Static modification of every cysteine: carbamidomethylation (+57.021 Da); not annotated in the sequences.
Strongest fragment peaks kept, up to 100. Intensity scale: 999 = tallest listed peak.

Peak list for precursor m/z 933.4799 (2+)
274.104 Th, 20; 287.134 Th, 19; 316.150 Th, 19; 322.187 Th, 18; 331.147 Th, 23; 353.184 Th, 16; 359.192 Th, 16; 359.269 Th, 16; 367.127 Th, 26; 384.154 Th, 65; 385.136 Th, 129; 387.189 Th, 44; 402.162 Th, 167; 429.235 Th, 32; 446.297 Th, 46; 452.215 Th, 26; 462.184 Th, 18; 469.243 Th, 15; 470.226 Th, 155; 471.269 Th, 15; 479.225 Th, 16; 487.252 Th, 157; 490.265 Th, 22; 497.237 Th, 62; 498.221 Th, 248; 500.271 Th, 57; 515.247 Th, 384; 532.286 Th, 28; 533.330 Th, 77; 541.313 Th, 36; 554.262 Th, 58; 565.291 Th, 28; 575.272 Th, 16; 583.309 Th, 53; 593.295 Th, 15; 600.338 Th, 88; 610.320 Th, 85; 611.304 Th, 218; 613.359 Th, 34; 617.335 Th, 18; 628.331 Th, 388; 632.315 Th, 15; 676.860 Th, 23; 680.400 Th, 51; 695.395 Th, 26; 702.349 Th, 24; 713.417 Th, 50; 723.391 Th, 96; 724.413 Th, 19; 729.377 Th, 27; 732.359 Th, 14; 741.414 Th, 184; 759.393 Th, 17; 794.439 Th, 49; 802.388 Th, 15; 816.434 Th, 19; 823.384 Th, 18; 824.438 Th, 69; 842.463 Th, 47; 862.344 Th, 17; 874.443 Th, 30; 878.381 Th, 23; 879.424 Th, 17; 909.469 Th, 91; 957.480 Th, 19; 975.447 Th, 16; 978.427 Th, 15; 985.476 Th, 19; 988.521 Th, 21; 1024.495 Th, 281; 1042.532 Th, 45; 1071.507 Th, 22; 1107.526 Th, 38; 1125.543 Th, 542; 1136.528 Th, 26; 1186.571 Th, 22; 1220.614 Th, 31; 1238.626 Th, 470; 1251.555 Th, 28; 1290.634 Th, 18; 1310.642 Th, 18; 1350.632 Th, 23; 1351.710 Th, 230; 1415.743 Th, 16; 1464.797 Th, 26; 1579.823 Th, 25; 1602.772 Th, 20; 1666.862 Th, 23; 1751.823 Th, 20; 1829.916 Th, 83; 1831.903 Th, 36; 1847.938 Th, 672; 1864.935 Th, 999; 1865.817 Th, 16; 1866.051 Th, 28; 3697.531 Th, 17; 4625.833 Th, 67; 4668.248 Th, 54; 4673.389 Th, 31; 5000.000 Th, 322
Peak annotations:
* 359.269 = y_3
* 446.297 = y_4
* 533.330 = y_5
* 680.400 = y_6
* 794.439 = y_7
* 909.469 = y_8
* 1024.495 = y_9
* 1125.543 = y_10
* 1238.626 = y_11
* 1351.710 = y_12
* 1464.797 = y_13
* 1579.823 = y_14
* 1666.862 = y_15
* 287.134 = b_3
* 402.162 = b_4
* 515.247 = b_5
* 628.331 = b_6
* 741.414 = b_7
* 842.463 = b_8
* 1107.526 = y_10-H2O
* 1220.614 = y_11-H2O
* 384.154 = b_4-H2O
* 385.136 = b_4-NH3
* 497.237 = b_5-H2O
* 498.221 = b_5-NH3
* 610.320 = b_6-H2O
* 611.304 = b_6-NH3
* 1602.772 = b_15-H2O
* 487.252 = a_5
* 600.338 = a_6
* 713.417 = a_7
* 274.104 = internal-ASD
* 316.150 = internal-SDI
* 387.189 = internal-ASDI
* 429.235 = internal-SDII
Putative peptide: QASDIILTDDNFSSIVK (very strong)
Modified residues: none; Theoretical neutral mass: 1864.9418 Da; Precursor error: +1.8 ppm; Explained intensity: 54%; Bond coverage: 13 of 16

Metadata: The biological material was derived from Adineta vaga. The proteins were cleaved with trypsin. Mass spectrometer: timsTOF Pro.